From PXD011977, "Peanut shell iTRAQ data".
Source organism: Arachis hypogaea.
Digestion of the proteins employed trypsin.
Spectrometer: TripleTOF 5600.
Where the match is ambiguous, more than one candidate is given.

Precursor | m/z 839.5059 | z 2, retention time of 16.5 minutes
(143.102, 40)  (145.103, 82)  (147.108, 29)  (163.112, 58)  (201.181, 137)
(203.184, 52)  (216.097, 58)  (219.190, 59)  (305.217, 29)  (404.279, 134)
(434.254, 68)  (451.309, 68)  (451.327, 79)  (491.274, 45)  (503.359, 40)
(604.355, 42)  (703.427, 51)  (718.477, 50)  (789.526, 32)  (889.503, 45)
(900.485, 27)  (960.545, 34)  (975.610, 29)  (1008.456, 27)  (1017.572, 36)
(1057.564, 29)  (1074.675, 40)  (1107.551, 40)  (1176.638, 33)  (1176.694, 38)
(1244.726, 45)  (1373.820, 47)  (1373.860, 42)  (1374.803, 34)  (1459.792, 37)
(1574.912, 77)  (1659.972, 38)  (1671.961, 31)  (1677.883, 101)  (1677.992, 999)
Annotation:
ion	m/z
y1 +K[iTRAQ8plex]	451.31
y4 +GPL	718.48
y5 +A	789.53
b1 +[iTRAQ8plex]-E	434.25
b2 +G	491.27
b3 +I	604.36
b4 +V	703.43
b6 +GE	889.50
b7 +A	960.55
prec	1677.99
Leading candidate: [iTRAQ8plex]-EGIVGEAGPLK[iTRAQ8plex]
Confidence: fairly high
Other possibilities: none close
Modifications: an iTRAQ 8-plex tag on the N-terminus and an iTRAQ 8-plex tag on K11; Theoretical neutral mass: 1676.9922 Da; Mass error: +3.0 ppm; Explained intensity: 48%; Backbone bonds with an ion: 7 of 10; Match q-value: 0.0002